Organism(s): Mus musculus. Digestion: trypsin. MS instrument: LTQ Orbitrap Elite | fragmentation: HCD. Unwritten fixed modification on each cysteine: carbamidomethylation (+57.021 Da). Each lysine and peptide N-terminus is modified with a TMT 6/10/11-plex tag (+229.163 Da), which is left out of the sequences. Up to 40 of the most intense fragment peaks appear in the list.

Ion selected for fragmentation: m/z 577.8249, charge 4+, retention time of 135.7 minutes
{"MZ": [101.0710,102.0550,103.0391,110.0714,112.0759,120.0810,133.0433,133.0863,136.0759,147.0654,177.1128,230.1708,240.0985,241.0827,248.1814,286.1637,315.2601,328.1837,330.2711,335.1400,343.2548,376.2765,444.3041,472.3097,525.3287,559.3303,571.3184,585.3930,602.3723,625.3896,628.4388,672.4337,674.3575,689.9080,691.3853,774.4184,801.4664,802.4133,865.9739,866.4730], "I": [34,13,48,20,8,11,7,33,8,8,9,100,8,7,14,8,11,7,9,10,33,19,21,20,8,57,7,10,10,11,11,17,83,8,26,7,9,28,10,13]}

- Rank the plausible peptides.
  {"ITDDQQESLNKW(+15.99)K": 0.90}

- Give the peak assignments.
  m/z 376.2765: y1
m/z 525.3287: y4(2+)
m/z 625.3896: y6(2+)
m/z 689.9080: y7(2+)
m/z 343.2548: b1
m/z 444.3041: b2
m/z 559.3303: b3
m/z 674.3575: b4
m/z 802.4133: b5
m/z 865.9739: b11(2+)
m/z 866.4730: y10-H2O(2+)
m/z 315.2601: a1
m/z 774.4184: a5
m/z 585.3930: internal LNK
m/z 101.0710: imm(Q)
m/z 102.0550: imm(E)
m/z 230.1708: cleaved tag

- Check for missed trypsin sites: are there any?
  Cleavage did not occur after K11; the total is 1.

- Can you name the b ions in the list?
  b1, b2, b3, b4, b5 and b11.